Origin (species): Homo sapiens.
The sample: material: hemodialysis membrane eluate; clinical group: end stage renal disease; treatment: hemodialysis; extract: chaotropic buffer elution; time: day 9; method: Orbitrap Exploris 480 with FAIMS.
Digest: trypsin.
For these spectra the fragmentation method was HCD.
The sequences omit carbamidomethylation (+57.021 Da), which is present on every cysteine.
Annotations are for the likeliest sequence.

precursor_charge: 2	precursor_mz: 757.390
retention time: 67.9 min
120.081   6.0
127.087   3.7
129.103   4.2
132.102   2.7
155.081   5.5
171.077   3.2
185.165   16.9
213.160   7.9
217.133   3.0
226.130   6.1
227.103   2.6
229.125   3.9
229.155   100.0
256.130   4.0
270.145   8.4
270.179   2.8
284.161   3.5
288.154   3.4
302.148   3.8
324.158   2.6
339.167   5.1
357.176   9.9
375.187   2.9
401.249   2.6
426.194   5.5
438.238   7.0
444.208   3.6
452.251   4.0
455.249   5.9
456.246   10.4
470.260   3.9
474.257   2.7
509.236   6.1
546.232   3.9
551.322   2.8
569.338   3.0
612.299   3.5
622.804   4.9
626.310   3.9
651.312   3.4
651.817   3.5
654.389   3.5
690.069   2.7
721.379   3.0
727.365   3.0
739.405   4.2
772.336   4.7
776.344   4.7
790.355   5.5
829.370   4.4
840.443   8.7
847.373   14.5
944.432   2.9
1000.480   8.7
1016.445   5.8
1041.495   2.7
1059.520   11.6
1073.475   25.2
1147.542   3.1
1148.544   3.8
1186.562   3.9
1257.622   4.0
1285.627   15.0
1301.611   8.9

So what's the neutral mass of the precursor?
The neutral mass is 1512.765 Da, from (m/z − 1.00728) × 2.

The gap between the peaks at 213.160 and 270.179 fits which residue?
Gap: 57.019 | Match: glycine (G) | Residue mass: 57.021

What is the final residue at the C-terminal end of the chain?
Leucine or isoleucine, symbol L/I.

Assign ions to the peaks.
132.102 = y1+ +I, 229.155 = y2+ +P, 455.249 = y4+ +PE, 654.389 = y6+ +KA, 840.443 = y8+ +GE, 1000.480 = y9+ +C, 1147.542 = y10+ +F, 622.804 = y11++ +P, 1301.611 = y12+ +G, 651.312 = y12++, 213.160 = b2+ +VL, 270.179 = b3+ +G, 1059.520 = b10+, 1285.627 = b12+ +PE, 185.165 = a2+, 1257.622 = a12+, 127.087 = int GP-CO, 155.081 = int GP, 227.103 = int PE, 302.148 = int GPF, 120.081 = imm F, 651.817 = y12++ isotope, 1148.544 = y10+ isotope

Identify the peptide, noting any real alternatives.
VLGPFCGEKAPEPI
Match confidence: 0.99

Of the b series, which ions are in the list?
b2, b3, b10 and b12.

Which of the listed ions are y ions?
y1, y2, y4, y6, y8, y9, y10, y11 and y12.